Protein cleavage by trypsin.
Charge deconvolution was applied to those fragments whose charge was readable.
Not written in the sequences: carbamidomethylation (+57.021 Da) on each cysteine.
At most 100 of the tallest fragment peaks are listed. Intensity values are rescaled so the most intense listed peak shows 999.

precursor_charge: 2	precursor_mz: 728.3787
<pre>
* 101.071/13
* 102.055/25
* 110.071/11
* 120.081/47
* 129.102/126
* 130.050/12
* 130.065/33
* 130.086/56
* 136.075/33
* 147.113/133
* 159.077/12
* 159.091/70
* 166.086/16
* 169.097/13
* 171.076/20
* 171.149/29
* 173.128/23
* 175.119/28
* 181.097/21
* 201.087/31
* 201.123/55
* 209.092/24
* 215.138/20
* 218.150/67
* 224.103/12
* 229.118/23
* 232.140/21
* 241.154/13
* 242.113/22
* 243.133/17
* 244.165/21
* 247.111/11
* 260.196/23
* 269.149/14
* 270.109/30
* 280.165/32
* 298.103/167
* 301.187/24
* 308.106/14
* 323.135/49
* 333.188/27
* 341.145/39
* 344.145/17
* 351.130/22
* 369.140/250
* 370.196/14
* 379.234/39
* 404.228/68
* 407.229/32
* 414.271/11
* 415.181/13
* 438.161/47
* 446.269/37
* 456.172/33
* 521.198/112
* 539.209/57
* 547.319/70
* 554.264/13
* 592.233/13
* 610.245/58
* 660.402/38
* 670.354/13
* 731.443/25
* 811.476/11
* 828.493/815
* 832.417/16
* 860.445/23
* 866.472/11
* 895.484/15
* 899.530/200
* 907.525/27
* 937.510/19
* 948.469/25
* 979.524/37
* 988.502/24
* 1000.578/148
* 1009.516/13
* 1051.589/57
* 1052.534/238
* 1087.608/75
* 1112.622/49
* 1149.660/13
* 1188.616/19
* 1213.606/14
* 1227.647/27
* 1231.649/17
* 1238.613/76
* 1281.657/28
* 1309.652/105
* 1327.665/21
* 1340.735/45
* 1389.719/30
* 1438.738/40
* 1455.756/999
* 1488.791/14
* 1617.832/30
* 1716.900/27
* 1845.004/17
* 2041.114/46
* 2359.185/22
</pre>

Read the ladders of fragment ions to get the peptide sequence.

Since the precursor at m/z 728.3787 has charge 2+, its neutral mass is 1454.743 Da.

Here is the y series, read from the C-terminus and starting from water plus a proton (19.018):
y1 147.113: +128.095 = K
y2 218.150: +71.037 = A
y3 404.228: +186.078 = W
y(n) 1112.622: +708.394 = an open gap
y(n) 1227.647: +115.025 = D
y(n) 1340.735: +113.088 = L/I
From the end of the y ladder to the whole peptide (MH+): 115.02 = D

b ions read from the N-terminal end; the starting point is a proton (1.007):
b2 229.118: +228.111 = possibly D + L/I, or E + V, or M + P (order not shown)
b3 344.145: +115.027 = D
b4 415.181: +71.036 = A
b6 670.354: +255.173 = possibly R + V (order not shown)
b8 866.472: +196.118 = possibly P + V (order not shown)
b9 937.510: +71.038 = A
b10 1052.534: +115.024 = D
b11 1238.613: +186.079 = W
b12 1309.652: +71.039 = A
From the final b ion to the whole peptide (MH+ minus water): 128.09 = K

Partial sequence: DLDA[255.173 Da][196.118 Da]ADWAK. Any L could be I.

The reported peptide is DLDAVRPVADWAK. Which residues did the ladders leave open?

Gap 255.173 -> VR (255.170)
Gap 196.118 -> PV (196.121)
Peptide mass: 1454.752 Da (calculated).

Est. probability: 90%
Explained peaks: 129.102 -> y1-H2O, 130.086 -> y1-NH3, 147.113 -> y1, 159.091 -> immonium W, 201.123 -> a2, 218.150 -> y2, 229.118 -> b2, 344.145 -> b3, 404.228 -> y3, 415.181 -> b4, 670.354 -> b6, 866.472 -> b8, 937.510 -> b9, 1052.534 -> b10, 1112.622 -> y10, 1227.647 -> y11, 1238.613 -> b11, 1281.657 -> a12, 1309.652 -> b12, 1340.735 -> y12, 1455.756 -> prec